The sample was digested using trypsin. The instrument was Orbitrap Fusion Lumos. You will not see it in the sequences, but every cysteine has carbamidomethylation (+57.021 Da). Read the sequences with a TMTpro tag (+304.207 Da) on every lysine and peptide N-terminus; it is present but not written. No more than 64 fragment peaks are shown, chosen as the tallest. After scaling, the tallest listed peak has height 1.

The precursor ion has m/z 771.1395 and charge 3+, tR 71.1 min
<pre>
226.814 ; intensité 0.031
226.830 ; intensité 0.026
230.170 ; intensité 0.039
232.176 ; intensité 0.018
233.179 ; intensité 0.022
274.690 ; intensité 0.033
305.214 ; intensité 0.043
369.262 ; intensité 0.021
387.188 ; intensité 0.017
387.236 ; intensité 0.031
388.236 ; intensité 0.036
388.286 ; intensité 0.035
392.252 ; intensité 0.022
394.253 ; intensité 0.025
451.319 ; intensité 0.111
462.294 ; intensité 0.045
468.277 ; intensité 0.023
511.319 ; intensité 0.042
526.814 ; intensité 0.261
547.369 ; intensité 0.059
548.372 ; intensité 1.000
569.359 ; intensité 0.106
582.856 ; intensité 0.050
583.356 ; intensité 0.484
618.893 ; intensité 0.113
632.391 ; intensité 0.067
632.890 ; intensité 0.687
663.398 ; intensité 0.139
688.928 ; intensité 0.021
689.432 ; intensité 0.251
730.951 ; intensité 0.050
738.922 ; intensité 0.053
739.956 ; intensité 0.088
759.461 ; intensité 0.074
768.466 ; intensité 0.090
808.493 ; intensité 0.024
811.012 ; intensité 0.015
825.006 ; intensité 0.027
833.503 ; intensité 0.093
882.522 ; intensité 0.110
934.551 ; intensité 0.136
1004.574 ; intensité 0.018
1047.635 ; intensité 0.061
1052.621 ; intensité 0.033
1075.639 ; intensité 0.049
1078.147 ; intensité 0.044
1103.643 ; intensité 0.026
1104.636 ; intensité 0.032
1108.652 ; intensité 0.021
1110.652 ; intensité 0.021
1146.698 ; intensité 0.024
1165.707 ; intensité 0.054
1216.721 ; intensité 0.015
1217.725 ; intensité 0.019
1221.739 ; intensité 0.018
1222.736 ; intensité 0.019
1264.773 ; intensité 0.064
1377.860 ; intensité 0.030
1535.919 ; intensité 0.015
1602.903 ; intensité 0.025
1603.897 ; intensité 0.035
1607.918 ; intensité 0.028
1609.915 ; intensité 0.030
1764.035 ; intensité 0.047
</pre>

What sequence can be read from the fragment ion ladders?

The precursor ion (m/z 771.1395, charge 3+) has a neutral mass of 2310.397 Da.

y fragments, read from the C-terminus, starting with one water and one proton (19.018):
y1 451.319: +432.301 = K(+304.21)
y2 548.372: +97.053 = P
y3 663.398: +115.026 = D
y5 833.503: +170.105 = a gap (could be A + V, or G + L/I, in either order)
y6 934.551: +101.048 = T
y7 1047.635: +113.084 = L/I
y8 1146.698: +99.063 = V
From the end of the y ladder to the whole peptide (MH+): 1164.71 = a gap that this step does not resolve

b series read N-terminus first; origin at a proton (1.007):
b? 1052.621: +1051.614 = a gap that this step does not resolve
b? 1165.707: +113.086 = L/I
b? 1264.773: +99.066 = V
b? 1377.860: +113.087 = L/I
b? 1535.919: +158.059 = a gap (could be A + S, or G + T, in either order)
b? 1764.035: +228.116 = a gap (could be D + L/I, or E + V, in either order)
Final b -> MH+ less water: 529.36 = a gap (could be K(+304.21) + P, in either order)

Given the precursor mass, the b ion at 1535.919 and the y ion at 833.503 break bonds that are 57.01 apart: G
Given the precursor mass, the b ion at 1535.919 and the y ion at 663.398 break bonds that are 113.09 apart: L/I

What the steps support is <gap 1051.614>LVLTGLDPK; they leave the rest open. L = Leu or Ile.

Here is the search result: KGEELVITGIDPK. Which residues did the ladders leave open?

The gap of 1051.614 is [TMTpro]-K[TMTpro]GEE, calculated 1051.616.
Peptide mass: 2310.398 Da (calculated).

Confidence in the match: 99%
Assigned peaks: 548.372 = y2, 632.890 = b6^2, 583.356 = b5^2, 526.814 = b4^2, 689.432 = b7^2, 663.398 = y3, 934.551 = y6, 451.319 = y1, 882.522 = b11^2, 833.503 = y5, 768.466 = b9^2, 739.956 = b8^2, 759.461 = y4-NH3, 1264.773 = b6, 1047.635 = y7, 1165.707 = b5, 730.951 = b8-H2O^2, 1764.035 = b11, 462.294 = b3^2, 305.214 = whole tag, 1052.621 = b4, 274.690 = y2^2, 1377.860 = b7, 825.006 = b10^2, 1146.698 = y8, 369.262 = b1^2, 387.188 = internal TGID, 1535.919 = b9